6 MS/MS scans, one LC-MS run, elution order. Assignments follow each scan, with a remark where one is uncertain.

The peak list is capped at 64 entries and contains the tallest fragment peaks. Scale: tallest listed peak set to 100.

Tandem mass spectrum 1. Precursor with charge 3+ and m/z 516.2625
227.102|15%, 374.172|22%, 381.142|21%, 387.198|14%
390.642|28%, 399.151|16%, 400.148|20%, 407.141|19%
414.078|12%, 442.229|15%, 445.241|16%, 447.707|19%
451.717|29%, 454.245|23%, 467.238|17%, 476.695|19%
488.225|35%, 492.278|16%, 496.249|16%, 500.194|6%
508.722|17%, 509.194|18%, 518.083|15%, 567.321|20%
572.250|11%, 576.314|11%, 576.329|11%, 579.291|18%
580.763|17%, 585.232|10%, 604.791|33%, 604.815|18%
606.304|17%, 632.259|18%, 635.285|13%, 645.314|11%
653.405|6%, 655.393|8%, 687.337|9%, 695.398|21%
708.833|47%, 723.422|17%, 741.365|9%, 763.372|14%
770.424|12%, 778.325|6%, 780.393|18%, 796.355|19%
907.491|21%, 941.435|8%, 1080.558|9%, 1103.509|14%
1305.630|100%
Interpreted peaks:
567.321  y5+
695.398  y6+ +K
907.491  y8+ +PD
454.245  y8++
604.791  y11++ +EGD
1305.630  y12+ +P
445.241  y8-H2O++
708.833  y13-NH3++
399.151  int. PEGD
442.229  int. PDKT
492.278  int. KTYV
Match: IQPEGDPDKTYVGK 0.70; else something else 0.30
Measured neutral mass: 1545.766 Da

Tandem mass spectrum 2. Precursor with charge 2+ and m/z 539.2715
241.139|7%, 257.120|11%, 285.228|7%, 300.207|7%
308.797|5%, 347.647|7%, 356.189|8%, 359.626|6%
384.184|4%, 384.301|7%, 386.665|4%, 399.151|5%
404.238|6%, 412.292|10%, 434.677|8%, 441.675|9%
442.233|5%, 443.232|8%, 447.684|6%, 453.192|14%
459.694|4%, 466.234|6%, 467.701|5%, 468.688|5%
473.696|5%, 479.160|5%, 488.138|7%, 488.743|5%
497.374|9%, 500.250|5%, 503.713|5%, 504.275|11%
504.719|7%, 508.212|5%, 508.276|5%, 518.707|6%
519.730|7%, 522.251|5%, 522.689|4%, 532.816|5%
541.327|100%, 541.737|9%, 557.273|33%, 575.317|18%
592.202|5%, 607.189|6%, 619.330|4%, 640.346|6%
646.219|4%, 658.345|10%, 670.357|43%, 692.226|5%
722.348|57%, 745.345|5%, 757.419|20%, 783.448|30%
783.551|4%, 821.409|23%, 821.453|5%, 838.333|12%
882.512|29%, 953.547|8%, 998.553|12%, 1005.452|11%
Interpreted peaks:
504.275  y4+
575.317  y5+ +A
722.348  y6+ +M(ox)
821.409  y7+ +V
257.120  b3+ +GAQ
356.189  b4+ +V
658.345  y6-CH4SO+
757.419  y7-CH4SO+
466.234  y8-H2O++
Match: GAQVM(ox)ATDLR 0.60; else something else 0.40
Measured neutral mass: 1076.528 Da

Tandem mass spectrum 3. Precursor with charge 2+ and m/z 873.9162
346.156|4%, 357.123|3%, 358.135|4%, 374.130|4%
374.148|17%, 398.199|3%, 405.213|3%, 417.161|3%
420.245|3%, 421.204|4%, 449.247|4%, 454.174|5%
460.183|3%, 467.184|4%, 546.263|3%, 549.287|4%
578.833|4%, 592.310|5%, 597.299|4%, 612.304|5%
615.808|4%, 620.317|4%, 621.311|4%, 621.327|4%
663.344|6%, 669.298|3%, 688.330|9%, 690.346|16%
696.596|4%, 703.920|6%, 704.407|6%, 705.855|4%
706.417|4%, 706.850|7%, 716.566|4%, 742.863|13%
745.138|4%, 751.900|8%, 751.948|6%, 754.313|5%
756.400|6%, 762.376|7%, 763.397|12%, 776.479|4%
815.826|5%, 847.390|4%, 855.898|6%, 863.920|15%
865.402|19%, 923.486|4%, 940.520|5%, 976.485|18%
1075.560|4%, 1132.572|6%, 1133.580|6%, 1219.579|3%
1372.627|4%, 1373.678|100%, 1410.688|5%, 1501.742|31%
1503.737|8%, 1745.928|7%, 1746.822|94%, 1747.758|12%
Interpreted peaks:
549.287  y5+
620.317  y6+ +A
976.485  y10+
1075.560  y11+ +V
1132.572  y12+ +G
1373.678  y15+ +PGS
1501.742  y16+ +Q
374.148  b3+ +MNQ
742.863  y16-NH3++
357.123  b3-NH3+
454.174  b4-NH3+
754.313  b8-NH3+
346.156  a3+
865.402  p-NH3++
1746.822  p+
398.199  int. PGSGV
1133.580  y12+ isotope
Match: MNQPGSGVDVAAATAAMR 0.90
Measured neutral mass: 1745.818 Da
Termini: one end was not made by the enzyme

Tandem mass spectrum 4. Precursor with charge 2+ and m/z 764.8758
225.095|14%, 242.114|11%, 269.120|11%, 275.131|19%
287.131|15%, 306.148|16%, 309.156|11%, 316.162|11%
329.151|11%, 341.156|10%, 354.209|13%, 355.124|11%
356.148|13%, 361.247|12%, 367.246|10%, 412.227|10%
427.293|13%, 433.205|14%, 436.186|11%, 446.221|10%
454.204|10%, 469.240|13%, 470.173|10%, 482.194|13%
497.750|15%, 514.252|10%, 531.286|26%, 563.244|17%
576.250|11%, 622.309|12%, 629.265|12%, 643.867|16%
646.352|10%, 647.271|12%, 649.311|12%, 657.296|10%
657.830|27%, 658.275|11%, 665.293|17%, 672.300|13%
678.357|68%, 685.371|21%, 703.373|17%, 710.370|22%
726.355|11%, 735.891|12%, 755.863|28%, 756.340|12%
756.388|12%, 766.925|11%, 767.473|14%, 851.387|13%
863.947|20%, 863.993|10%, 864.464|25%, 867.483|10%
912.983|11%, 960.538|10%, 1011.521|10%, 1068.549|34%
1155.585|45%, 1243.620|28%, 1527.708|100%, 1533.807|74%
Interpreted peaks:
531.286  y5+
678.357  y6+ +F
864.464  y8+ +VS
1011.521  y9+ +F
1068.549  y10+ +G
1155.585  y11+ +S
287.131  b4+
665.293  b8+
851.387  b10+ +VS
514.252  y5-NH3+
497.750  y9-NH3++
269.120  b4-H2O+
647.271  b8-H2O+
755.863  p-H2O++
Match: SGAASSGFVSFGDALR 0.90
Measured neutral mass: 1527.737 Da
Termini: one end was not made by the enzyme

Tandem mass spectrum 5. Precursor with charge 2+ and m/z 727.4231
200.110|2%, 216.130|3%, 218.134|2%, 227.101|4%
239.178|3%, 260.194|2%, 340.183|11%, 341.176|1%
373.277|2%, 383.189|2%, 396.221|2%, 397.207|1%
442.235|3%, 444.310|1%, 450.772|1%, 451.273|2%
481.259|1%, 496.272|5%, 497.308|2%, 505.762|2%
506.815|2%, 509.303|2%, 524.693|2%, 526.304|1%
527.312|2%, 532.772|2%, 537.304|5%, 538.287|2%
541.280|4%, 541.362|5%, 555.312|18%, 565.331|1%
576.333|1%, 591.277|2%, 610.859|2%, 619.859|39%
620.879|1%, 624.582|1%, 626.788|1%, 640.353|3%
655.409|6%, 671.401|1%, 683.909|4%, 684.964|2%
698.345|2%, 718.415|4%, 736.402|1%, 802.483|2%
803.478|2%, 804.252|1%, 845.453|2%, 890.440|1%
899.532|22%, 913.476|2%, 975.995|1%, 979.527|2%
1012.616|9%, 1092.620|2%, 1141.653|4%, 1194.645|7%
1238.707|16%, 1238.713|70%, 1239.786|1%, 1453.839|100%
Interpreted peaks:
260.194  y2+ +LK
373.277  y3+ +L
444.310  y4+ +A
541.362  y5+ +P
655.409  y6+ +N
802.483  y7+ +F
899.532  y8+ +P
1012.616  y9+ +L
506.815  y9++
1141.653  y10+ +E
1238.713  y11+ +P
619.859  y11++
683.909  y12++ +K
216.130  b2+ +SK
442.235  b4+ +PE
555.312  b5+ +L
913.476  b8+ +PFN
505.762  b9++ +P
541.280  b10++ +A
1194.645  b11+ +L
610.859  y11-H2O++
537.304  b5-H2O+
538.287  b5-NH3+
532.772  b10-NH3++
527.312  a5+
718.415  p-H2O++
1453.839  p+
227.101  int. PE
340.183  int. PEL
396.221  int. NPAL
698.345  int. PELPFN
Match: SKPELPFNPALLK 0.99
Measured neutral mass: 1452.832 Da
Termini: one end was not made by the enzyme

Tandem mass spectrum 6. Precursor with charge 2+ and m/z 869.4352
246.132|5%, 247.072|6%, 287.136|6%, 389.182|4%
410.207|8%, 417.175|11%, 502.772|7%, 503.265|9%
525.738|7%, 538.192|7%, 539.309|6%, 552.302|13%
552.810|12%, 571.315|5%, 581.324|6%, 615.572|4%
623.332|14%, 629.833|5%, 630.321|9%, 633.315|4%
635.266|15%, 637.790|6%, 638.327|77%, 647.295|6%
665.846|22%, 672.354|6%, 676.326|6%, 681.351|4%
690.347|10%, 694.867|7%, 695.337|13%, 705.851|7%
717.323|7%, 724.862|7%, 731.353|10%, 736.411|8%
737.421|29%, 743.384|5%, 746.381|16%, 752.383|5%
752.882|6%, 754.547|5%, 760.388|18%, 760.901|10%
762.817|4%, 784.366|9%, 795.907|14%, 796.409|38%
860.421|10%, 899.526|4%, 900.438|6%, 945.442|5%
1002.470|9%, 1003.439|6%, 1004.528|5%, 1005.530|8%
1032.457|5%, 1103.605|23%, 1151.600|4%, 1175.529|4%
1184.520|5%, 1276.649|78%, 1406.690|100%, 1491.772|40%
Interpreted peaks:
635.266  y6+
945.442  y9+ +PNV
1002.470  y10+ +G
623.332  b6+
736.411  b7+ +I
1004.528  b10+ +GPN
502.772  b10++
1103.605  b11+ +V
552.302  b11++
638.327  b13++ +GD
1406.690  b14+ +M
760.388  b15++ +I
795.907  b16++ +A
695.337  b14-NH3++
860.421  p-H2O++
247.072  int. DM
417.175  int. GDMI
Match: ILGAHMIGPNVGDMIAE 0.99
Measured neutral mass: 1736.856 Da
Termini: one end was not made by the enzyme

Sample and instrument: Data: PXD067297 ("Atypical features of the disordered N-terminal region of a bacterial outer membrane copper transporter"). The biological material was derived from Caulobacter vibrioides NA1000. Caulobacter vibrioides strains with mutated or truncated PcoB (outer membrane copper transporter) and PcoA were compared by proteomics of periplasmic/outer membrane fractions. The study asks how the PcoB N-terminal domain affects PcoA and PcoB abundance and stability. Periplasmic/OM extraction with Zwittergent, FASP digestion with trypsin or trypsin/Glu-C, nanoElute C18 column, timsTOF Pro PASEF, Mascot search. The sample: strain: NA1000; medium: PYE. The proteins underwent trypsin digestion. Source instrument: timsTOF Pro.